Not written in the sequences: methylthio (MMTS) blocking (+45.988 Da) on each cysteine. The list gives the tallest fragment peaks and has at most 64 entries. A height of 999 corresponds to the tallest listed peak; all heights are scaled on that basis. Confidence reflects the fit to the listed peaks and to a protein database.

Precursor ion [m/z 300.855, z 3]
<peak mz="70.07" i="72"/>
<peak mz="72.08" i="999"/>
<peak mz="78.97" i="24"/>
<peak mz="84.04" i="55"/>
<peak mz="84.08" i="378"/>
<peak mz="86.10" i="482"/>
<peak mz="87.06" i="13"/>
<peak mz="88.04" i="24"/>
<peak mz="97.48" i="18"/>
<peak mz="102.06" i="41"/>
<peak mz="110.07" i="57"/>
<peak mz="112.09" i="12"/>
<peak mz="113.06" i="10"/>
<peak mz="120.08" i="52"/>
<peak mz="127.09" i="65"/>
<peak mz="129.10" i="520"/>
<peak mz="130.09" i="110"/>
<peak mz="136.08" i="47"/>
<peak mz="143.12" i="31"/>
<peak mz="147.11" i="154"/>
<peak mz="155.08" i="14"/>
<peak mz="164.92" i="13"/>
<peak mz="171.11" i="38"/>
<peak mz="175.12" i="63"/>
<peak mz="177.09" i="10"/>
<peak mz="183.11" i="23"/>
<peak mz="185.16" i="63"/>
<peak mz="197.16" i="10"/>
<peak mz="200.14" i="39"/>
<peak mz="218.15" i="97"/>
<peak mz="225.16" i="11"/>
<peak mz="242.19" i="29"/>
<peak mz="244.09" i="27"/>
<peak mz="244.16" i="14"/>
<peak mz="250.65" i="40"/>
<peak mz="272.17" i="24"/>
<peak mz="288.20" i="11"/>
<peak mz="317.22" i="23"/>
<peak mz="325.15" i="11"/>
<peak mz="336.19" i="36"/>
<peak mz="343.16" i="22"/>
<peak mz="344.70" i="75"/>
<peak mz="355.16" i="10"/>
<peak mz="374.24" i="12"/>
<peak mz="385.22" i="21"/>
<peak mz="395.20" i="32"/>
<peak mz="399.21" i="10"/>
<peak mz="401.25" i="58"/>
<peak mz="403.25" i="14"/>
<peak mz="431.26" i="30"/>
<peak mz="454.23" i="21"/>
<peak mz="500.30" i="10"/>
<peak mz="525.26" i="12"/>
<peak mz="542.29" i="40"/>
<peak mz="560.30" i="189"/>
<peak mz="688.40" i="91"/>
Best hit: VLKENVAK
Confidence: 99%
Modifications: none; Formula: C40H73N11O12; Theoretical neutral mass: 899.5440 Da; Explained intensity: 83%; Backbone bonds with an ion: 7 of 7; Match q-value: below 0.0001; Organism: Saccharomyces cerevisiae; Neutral mass: 899.543 Da; Order taken from the database: none
Explained peaks: 72.08 V immonium; 84.04 E-H2O immonium; 84.08 K-NH3 immonium; 86.10 L/I immonium; 87.06 N immonium; 102.06 E immonium; 129.10 y1-H2O; 130.09 y1-NH3; 143.12 int(VA-CO); 147.11 y1; 171.11 int(VA); 185.16 a2; 200.14 y2-H2O; 218.15 y2; 242.19 int(LK); 244.09 int(EN); 317.22 y3; 325.15 int(ENV-H2O); 336.19 y6-NH3(2+); 343.16 int(ENV); 344.70 y6(2+); 401.25 y7(2+); 431.26 y4; 542.29 y5-H2O; 560.30 y5; 688.40 y6

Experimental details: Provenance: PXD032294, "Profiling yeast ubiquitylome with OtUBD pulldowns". Sample species: Saccharomyces cerevisiae. Sample conditions: material: whole cell lysate, affinity pulldown eluate; medium: YPD; time: mid-exponential phase. The protein sample was treated with trypsin for digestion. The data come from Q Exactive.